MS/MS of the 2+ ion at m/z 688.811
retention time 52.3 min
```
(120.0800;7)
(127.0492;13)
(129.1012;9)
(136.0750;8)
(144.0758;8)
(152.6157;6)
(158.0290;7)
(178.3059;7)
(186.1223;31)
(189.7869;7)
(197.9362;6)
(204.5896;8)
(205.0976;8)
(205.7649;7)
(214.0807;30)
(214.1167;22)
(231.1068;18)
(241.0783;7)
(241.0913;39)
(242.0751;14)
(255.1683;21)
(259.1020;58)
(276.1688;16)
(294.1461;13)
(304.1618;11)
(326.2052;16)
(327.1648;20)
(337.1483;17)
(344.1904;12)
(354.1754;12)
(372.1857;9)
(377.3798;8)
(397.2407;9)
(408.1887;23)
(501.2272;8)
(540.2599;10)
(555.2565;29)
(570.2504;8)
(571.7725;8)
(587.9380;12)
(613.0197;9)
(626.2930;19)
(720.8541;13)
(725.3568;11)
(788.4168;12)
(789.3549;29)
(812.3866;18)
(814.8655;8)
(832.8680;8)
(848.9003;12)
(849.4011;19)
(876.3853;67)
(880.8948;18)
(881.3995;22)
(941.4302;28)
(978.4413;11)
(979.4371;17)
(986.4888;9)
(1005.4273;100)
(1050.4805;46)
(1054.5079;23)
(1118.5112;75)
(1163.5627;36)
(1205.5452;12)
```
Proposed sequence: [Carbamidomethyl]-NSLESYAFNM[Oxidation]K
Confidence in the match: probable, 90%
Other contenders: none
Theoretical neutral mass: 1375.6078 Da
Bonds covered: 9 of 10
From protein: Heat shock cognate 71 kDa protein (HSPA8, P11142)
Position in protein: 540-550
Observed mass: 1375.607 Da
Order taken from the database: M10-K11
Marked peaks:
```
(120.0800;7) "imm F"
(127.0492;13) "none"
(129.1012;9) "y1-H2O+"
(136.0750;8) "imm Y"
(144.0758;8) "a1+"
(152.6157;6) "none"
(158.0290;7) "none"
(178.3059;7) "none"
(186.1223;31) "none"
(189.7869;7) "none"
(197.9362;6) "none"
(204.5896;8) "none"
(205.0976;8) "none"
(205.7649;7) "none"
(214.0807;30) "none"
(214.1167;22) "none"
(231.1068;18) "a2+"
(241.0783;7) "none"
(241.0913;39) "b2-H2O+"
(242.0751;14) "b2-NH3+"
(255.1683;21) "none"
(259.1020;58) "b2+"
(276.1688;16) "none"
(294.1461;13) "y2+"
(304.1618;11) "none"
(326.2052;16) "none"
(327.1648;20) "none"
(337.1483;17) "none"
(344.1904;12) "a3+"
(354.1754;12) "b3-H2O+"
(372.1857;9) "b3+"
(377.3798;8) "none"
(397.2407;9) "none"
(408.1887;23) "y3+"
(501.2272;8) "b4+"
(540.2599;10) "none"
(555.2565;29) "y4+"
(570.2504;8) "b5-H2O+"
(571.7725;8) "none"
(587.9380;12) "none"
(613.0197;9) "none"
(626.2930;19) "y5+"
(720.8541;13) "none"
(725.3568;11) "y6-CH4SO+"
(788.4168;12) "none"
(789.3549;29) "y6+"
(812.3866;18) "y7-CH4SO+"
(814.8655;8) "none"
(832.8680;8) "none"
(848.9003;12) "none"
(849.4011;19) "none"
(876.3853;67) "y7+"
(880.8948;18) "none"
(881.3995;22) "none"
(941.4302;28) "y8-CH4SO+"
(978.4413;11) "none"
(979.4371;17) "none"
(986.4888;9) "none"
(1005.4273;100) "y8+"
(1050.4805;46) "none"
(1054.5079;23) "y9-CH4SO+"
(1118.5112;75) "y9+"
(1163.5627;36) "none"
(1205.5452;12) "y10+"
```

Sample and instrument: The sample was prepared from Homo sapiens. For digestion, trypsin was used. MS2 spectra: HCD, acquired on Orbitrap Fusion Lumos.